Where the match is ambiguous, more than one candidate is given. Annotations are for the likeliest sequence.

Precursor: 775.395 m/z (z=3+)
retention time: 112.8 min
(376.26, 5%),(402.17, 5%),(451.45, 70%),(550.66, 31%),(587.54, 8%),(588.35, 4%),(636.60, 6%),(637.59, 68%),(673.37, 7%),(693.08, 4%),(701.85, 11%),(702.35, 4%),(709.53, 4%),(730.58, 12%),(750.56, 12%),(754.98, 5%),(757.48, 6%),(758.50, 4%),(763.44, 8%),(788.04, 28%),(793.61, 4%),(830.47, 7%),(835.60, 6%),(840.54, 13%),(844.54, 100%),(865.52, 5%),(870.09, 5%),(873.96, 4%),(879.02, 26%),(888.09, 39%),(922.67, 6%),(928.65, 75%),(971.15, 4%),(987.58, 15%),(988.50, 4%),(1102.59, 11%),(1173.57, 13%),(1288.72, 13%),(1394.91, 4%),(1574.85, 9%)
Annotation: 451.45 = y1, 550.66 = y2, 587.54 = b8 2+, 637.59 = y3, 673.37 = b10 2+, 693.08 = b11-H2O 2+, 701.85 = b11 2+, 709.53 = b4, 730.58 = b12 2+, 750.56 = y4, 788.04 = b13 2+, 835.60 = b14-H2O 2+, 840.54 = b5, 844.54 = b14 2+, 879.02 = b15-H2O 2+, 888.09 = b15 2+, 922.67 = y6, 928.65 = b16-H2O 2+, 987.58 = b6, 988.50 = b6 M+1, 1102.59 = b7, 1173.57 = b8, 1288.72 = b9, 1574.85 = b13
Best candidate: (+304.21)-AAFDMFDADGGGDISVK(+304.21) [firm]
Mods: a TMTpro tag on the N-terminus and a TMTpro tag on K17
Calculated mass: 2323.1651 Da
Backbone bonds with an ion: 13 of 16

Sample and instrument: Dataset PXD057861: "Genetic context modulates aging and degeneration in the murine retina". The biological material was derived from Mus musculus. Sample details: material: retina; mixed conditions: nine mouse strains at 4, 12 and 18 months, both sexes, plus pooled carrier channel. Digestion protease: trypsin. Instrument = Orbitrap Eclipse; fragmentation = CID. MS2 resolution: low (0.5 m/z tolerance).